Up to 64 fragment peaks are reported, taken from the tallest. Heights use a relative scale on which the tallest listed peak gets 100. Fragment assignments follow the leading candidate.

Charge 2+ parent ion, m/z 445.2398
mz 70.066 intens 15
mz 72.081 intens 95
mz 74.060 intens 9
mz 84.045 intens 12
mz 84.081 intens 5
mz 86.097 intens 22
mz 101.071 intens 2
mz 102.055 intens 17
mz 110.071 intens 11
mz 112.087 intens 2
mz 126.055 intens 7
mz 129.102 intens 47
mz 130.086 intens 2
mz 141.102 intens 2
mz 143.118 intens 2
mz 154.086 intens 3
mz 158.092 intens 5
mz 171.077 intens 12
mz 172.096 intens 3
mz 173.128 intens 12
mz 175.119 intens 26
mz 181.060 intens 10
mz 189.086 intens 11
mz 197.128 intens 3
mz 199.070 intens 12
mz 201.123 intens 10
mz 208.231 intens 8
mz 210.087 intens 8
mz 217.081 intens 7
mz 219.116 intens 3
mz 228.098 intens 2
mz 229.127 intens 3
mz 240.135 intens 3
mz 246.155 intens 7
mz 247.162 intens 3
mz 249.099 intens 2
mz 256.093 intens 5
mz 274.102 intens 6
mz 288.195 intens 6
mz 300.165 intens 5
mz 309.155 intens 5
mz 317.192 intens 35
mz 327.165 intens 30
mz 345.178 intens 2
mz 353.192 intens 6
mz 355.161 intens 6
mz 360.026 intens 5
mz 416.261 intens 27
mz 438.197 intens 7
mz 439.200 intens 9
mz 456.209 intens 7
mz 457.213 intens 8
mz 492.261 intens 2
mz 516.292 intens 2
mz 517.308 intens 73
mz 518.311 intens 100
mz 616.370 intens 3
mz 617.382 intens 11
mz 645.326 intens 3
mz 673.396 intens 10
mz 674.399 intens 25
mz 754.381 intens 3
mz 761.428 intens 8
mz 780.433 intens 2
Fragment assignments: y1 = 175.119 | y2 = 246.155 | y3 = 317.192 | y4 = 416.261 | y5 = 517.308 | y6 = 616.370 | y7 = 673.396 | b2 = 217.081 | b3 = 274.102 | y1-NH3 = 158.092 | y2-NH3 = 229.127 | y3-NH3 = 300.165 | b2-H2O = 199.070 | b3-H2O = 256.093 | b4-H2O = 355.161 | b5-H2O = 456.209 | a1 = 102.055 | a2 = 189.086 | int. VT-CO = 173.128 | int. VT = 201.123 | int. SGVT = 345.178 | imm(V) = 72.081 | imm(T) = 74.060 | imm(E-H2O) = 84.045 | imm(R-NH3) = 112.087
Top candidate: ESGVTVAAR - 99%
Modifications: none
Backbone bonds with an ion: 7 of 8
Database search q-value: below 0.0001
Stretches of unproven order: E1-S2

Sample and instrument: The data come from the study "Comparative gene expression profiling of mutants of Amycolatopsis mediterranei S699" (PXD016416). The sample under study is from Amycolatopsis mediterranei S699. Sample details: material: cells. Digestion was done with trypsin. Run on Q Exactive.